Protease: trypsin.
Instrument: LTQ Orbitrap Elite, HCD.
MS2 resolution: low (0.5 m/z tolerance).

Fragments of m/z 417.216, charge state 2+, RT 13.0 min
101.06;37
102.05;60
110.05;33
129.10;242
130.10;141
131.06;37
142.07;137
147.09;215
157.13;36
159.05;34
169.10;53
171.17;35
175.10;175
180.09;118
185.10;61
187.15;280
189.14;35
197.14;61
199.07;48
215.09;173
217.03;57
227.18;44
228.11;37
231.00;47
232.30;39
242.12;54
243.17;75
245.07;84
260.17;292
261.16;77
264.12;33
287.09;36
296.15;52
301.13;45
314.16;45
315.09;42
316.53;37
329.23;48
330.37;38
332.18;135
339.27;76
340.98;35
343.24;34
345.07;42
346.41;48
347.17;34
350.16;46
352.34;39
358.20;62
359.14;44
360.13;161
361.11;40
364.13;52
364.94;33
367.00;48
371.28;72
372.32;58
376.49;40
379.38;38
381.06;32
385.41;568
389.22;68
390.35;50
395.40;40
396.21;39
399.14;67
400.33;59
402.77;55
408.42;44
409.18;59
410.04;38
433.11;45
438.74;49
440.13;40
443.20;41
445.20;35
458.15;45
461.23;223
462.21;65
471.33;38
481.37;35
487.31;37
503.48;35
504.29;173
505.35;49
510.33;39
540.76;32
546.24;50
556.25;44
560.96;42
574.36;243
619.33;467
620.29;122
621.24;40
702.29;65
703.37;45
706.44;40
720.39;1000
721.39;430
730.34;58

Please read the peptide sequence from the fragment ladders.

The precursor, m/z 417.216 with charge state 2+, has neutral mass 832.417 Da.

Starting from water plus a proton (19.018), the y series reads from the C-terminus:
y1 147.09: +128.07 = K/Q
y2 260.17: +113.08 = L/I
y3 389.22: +129.05 = E
y4 504.29: +115.07 = D
y5 619.33: +115.04 = D
y6 720.39: +101.06 = T
From the final y ion to the whole peptide (MH+): 113.03 = L/I

With a proton (1.007) as the starting point, the b ladder from the N-terminus reads:
b2 215.09: +214.08 = a gap that may be D + V, or L/I + T (this step gives no order)
b4 445.20: +230.11 = a gap that may be D + D, or E + T, or M + V (this step gives no order)
b5 574.36: +129.16 = E
Difference between MH+ less water and the last b ion: 241.05 = a gap that may be K/Q + L/I (this step gives no order)

Matched to ITDDELK, 832.418 Da calc. Telling L from I or K from Q takes more than these masses.

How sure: high, 99%
Peak assignments:
y1 147.09
y2 260.17
y3 389.22
y4 504.29
y5 619.33
y6 720.39
b2 215.09
b4 445.20
b5 574.36
y1-H2O 129.10
y2-NH3 243.17
y3-H2O 371.28
y6-H2O 702.29
b2-H2O 197.14
b5-H2O 556.25
a2 187.15
y4+i 505.35
y5+i 620.29
y6+i 721.39